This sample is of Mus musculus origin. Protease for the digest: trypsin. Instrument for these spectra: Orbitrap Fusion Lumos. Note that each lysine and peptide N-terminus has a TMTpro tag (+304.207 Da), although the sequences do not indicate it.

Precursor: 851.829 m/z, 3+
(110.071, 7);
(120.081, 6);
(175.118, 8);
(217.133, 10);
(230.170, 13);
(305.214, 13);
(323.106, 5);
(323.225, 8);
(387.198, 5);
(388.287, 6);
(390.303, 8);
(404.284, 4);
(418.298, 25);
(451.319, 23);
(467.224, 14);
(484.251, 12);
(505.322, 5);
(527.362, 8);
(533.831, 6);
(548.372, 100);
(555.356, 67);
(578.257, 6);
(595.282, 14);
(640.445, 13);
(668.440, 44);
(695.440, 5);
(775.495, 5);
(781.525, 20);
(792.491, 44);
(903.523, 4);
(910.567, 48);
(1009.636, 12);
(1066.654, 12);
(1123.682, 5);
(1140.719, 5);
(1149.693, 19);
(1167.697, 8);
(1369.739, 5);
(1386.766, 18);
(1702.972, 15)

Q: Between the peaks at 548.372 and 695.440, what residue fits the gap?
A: Peak-to-peak difference 147.068; matches phenylalanine (F), residue mass 147.068.

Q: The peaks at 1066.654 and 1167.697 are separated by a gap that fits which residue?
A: Gap 101.043: threonine (T), residue mass 101.048.

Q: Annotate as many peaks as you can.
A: imm(H) = 110.071, imm(F) = 120.081, intact tag = 305.214, a1 = 390.303, b1 = 418.298, y1 = 451.319, internal-PPTGN = 467.224, b6^2+ = 505.322, a2 = 527.362, b7^2+ = 533.831, y2 = 548.372, b2 = 555.356, internal-PPTGNQ = 595.282, a3 = 640.445, b3 = 668.440, y3 = 695.440, b4 = 781.525, y4 = 792.491, y5-NH3 = 903.523, b5 = 910.567, b6 = 1009.636, b7 = 1066.654, b8-H2O = 1149.693, b8 = 1167.697, y10-NH3 = 1369.739, y10 = 1386.766

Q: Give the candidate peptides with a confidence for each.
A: {"LHIIEVGTPPTGNQPFPK": "confident, 99%"}

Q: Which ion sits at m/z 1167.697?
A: Ion b8 is the peak at m/z 1167.697: the first 8 residues (LHIIEVGT), charge 1+.